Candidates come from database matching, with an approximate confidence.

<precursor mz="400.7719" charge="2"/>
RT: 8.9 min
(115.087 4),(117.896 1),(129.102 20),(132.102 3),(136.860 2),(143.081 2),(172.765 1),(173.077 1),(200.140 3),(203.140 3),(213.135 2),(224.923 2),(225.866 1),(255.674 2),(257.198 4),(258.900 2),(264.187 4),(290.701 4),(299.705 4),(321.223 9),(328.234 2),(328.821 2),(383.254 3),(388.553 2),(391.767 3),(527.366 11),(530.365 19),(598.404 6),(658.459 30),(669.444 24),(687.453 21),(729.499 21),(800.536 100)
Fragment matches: a2+ (115.087), y1+ (132.102), b2+ (143.081), b4++ (200.140), y2+ (203.140), b5-NH3++ (255.674), int KK (257.198), b5++ (264.187), b6-H2O++ (290.701), b6++ (299.705), y6-NH3++ (321.223), int AKK (328.234), precursor-H2O++ (391.767), b5+ (527.366), y5+ (530.365), b6+ (598.404), y6+ (658.459), b7+ (669.444), y7+ (729.499), precursor+ (800.536)
Possible peptides:
1) AAKKKAAL (99%)
Mods: none
Formula: C36H69N11O9
Precursor error: +1.6 ppm
Intensity explained: 81%
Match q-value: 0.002
Protein match: Forkhead box protein O3 (FOXO3, O43524)
Location: 267-274

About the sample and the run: Sample origin: Homo sapiens. The sample: material: primary tumor tissue (large intestine); clinical group: colorectal adenocarcinoma; extract: HLA class I peptides (W6/32 immunoprecipitation). Protease treatment was omitted before the peptides were measured. The measurements were made on Orbitrap Ascend.